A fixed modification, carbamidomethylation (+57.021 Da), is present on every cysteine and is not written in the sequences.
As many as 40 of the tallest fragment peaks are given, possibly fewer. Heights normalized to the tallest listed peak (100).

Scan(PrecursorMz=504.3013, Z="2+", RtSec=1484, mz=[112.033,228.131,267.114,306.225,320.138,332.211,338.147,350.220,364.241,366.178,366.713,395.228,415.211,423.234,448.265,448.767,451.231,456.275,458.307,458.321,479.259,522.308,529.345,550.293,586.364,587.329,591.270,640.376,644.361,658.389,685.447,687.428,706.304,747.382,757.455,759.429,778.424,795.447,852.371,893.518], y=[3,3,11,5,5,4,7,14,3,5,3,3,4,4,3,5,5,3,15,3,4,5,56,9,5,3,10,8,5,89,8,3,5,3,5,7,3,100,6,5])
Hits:
1. LVHEALVAR (prob. 99%)
Calculated mass: 1006.5924 Da | Mass error: -4.3 ppm | Explained intensity: 72% | Bond coverage: 4 of 8 | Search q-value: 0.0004 | Protein match: GTP cyclohydrolase 1 (folE, P0A6T7) | Precursor neutral mass: 1006.588 Da | Peptide ends: one end was not made by the enzyme | Residues whose order the peaks leave open: L1-V2, L6-R9
What each peak is:
b3-18 332.211
int HEA 338.147
b3 350.220
int VHE 366.178
int HEAL 451.231
y4 458.307
b4 479.259
y5 529.345
b5 550.293
y6-18 640.376
y6 658.389
y7-17 778.424
y7 795.447

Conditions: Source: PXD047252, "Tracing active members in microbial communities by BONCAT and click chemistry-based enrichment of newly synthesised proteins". The study covers Saccharomyces cerevisiae and Escherichia coli str. K-12 substr. W3110. Recorded for this sample: extract: newly synthesised protein eluate (amino acid-blocked streptavidin beads). The enzyme used for digestion was trypsin. The measurements were made on Bruker Daltonics timsTOF series.